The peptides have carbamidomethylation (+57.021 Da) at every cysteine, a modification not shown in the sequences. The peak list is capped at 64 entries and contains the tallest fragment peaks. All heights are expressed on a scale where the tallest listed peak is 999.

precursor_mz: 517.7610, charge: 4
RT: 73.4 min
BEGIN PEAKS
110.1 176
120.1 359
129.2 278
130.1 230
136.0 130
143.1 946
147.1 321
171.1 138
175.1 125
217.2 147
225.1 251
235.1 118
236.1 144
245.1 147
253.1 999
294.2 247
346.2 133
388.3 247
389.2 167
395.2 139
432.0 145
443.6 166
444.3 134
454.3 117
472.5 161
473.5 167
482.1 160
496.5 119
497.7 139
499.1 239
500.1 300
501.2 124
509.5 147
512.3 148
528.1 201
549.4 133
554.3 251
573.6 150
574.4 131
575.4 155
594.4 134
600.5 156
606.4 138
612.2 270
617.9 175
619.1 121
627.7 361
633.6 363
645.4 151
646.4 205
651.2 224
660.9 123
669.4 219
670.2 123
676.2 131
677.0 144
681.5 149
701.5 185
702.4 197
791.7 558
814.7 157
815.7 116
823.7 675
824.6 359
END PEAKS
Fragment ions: y1 +K at 147.1; y2 +F at 294.2; y4 +FL at 554.3; y5 +D at 669.4; y9 2+ at 594.4; y10 2+ +L at 651.2; y11 2+ +T at 701.5; y13 2+ +PF at 823.7; y15 3+ +DH at 633.6; b2 +GL at 171.1; y1-H2O at 129.2; a2 at 143.1; imm. H at 110.1; imm. F at 120.1
Peptide call: GLDHPFTLNEM(+15.99)KDFLFK (0.99)
Modified residues: oxidation on M11
Chemical formula: C96H142N22O27S
Share of listed intensity explained: 32%
Cleavages seen: 9 of 16
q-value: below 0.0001
Species: Toxoplasma gondii
Measured neutral mass: 2067.015 Da

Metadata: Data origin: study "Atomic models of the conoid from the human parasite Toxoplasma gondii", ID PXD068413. Organism of origin: Toxoplasma gondii. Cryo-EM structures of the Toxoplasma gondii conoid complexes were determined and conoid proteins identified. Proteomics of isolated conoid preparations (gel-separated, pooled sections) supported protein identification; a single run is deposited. Digestion enzyme: trypsin. These spectra were measured on Orbitrap Eclipse. Fragment m/z values are accurate only to about 0.5.